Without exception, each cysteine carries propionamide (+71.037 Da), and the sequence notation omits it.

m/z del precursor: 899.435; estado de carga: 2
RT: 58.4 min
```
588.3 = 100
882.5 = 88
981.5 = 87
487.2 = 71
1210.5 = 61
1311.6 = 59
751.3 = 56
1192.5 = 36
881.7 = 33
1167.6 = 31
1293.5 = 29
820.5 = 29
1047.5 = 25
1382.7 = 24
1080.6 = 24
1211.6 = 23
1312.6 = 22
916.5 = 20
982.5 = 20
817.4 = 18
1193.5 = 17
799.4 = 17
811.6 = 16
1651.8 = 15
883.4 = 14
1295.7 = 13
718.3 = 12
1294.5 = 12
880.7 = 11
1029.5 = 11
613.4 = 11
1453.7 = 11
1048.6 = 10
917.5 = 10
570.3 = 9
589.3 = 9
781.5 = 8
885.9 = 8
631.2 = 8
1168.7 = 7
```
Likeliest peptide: SAWASQSVVMYTPGWK [almost certain, 99%]
Monoisotopic mass: 1796.8556 Da
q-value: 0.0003
Stretches of unproven order: S1-A2, P13-W15
Assignments:
```
588.3 = 100 "y5"
882.5 = 88 "y7"
981.5 = 87 "y8"
487.2 = 71 "y4"
1210.5 = 61 "b11"
1311.6 = 59 "b12"
751.3 = 56 "y6"
1192.5 = 36 "b11-H2O"
881.7 = 33 "unassigned"
1167.6 = 31 "y10"
1293.5 = 29 "b12-H2O"
820.5 = 29 "y14²⁺"
1047.5 = 25 "b10"
1382.7 = 24 "y12"
1080.6 = 24 "y9"
1211.6 = 23 "b11 M+1"
1312.6 = 22 "b12 M+1"
916.5 = 20 "b9"
982.5 = 20 "y8 M+1"
817.4 = 18 "b8"
1193.5 = 17 "unassigned"
799.4 = 17 "b8-H2O"
811.6 = 16 "y14-H2O²⁺"
1651.8 = 15 "b15"
883.4 = 14 "y7 M+1"
1295.7 = 13 "y11"
718.3 = 12 "b7"
1294.5 = 12 "unassigned"
880.7 = 11 "unassigned"
1029.5 = 11 "b10-H2O"
613.4 = 11 "b6-H2O"
1453.7 = 11 "y13"
1048.6 = 10 "b10 M+1"
917.5 = 10 "b9 M+1"
570.3 = 9 "y5-H2O"
589.3 = 9 "y5 M+1"
781.5 = 8 "unassigned"
885.9 = 8 "unassigned"
631.2 = 8 "b6"
1168.7 = 7 "y10 M+1"
```

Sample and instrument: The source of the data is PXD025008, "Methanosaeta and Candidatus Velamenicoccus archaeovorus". Proteolytic enzyme: trypsin. Instrument: LTQ Orbitrap Velos, CID. Fragment tolerance: 0.5 m/z.